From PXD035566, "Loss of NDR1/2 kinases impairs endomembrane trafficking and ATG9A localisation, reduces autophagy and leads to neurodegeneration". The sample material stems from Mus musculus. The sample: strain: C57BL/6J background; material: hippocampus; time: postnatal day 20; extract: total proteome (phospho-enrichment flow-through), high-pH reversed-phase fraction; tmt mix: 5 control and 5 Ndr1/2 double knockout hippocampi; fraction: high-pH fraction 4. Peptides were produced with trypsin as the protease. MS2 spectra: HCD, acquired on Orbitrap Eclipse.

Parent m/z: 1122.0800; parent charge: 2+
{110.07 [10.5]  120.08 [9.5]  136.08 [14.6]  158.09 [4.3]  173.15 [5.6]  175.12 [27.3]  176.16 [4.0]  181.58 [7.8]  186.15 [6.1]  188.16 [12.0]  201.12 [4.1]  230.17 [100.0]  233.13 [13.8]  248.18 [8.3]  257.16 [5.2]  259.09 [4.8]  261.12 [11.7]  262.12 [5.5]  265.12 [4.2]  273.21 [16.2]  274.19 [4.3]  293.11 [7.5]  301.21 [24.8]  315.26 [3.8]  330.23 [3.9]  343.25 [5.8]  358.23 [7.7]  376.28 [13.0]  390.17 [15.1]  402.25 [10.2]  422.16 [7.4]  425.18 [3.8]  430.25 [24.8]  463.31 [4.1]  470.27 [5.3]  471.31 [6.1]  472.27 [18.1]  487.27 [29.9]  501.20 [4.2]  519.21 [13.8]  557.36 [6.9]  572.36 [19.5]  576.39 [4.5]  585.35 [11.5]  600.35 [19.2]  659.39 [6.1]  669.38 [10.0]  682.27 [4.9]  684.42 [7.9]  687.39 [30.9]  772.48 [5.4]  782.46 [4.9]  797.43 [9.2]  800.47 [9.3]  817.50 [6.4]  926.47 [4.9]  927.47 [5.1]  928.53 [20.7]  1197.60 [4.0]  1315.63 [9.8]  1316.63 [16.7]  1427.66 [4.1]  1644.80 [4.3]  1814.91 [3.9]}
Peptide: (tmt)-AEGLSLQPYEEYFNVVR
Assignment confidence: 0.99
Next best: none found
Mods: a TMT 6/10/11-plex tag on the N-terminus | Precursor error: -0.8 ppm | Bonds covered: 11 of 16 | Species: Mus musculus
Marked peaks:
120.08 → immonium F
136.08 → immonium Y
158.09 → y(1)-NH3
175.12 → y(1)
201.12 → internal LS
230.17 → whole tag
233.13 → internal PY-CO
257.16 → y(2)-NH3
259.09 → internal EE
261.12 → internal PY
262.12 → internal FN
265.12 → internal YE-CO
273.21 → a(1)
274.19 → y(2)
293.11 → internal YE
301.21 → b(1)
390.17 → internal PYE
402.25 → a(2)
422.16 → internal YEE
425.18 → internal YFN
430.25 → b(2)
470.27 → y(4)-NH3
487.27 → b(3)
519.21 → internal PYEE
572.36 → a(4)
600.35 → b(4)
659.39 → a(5)
669.38 → b(5)-H2O
682.27 → internal PYEEY
687.39 → b(5)
772.48 → a(6)
782.46 → b(6)-H2O
797.43 → y(6)
800.47 → b(6)
926.47 → y(7)
927.47 → y(7) isotope
928.53 → b(7)
1315.63 → y(10)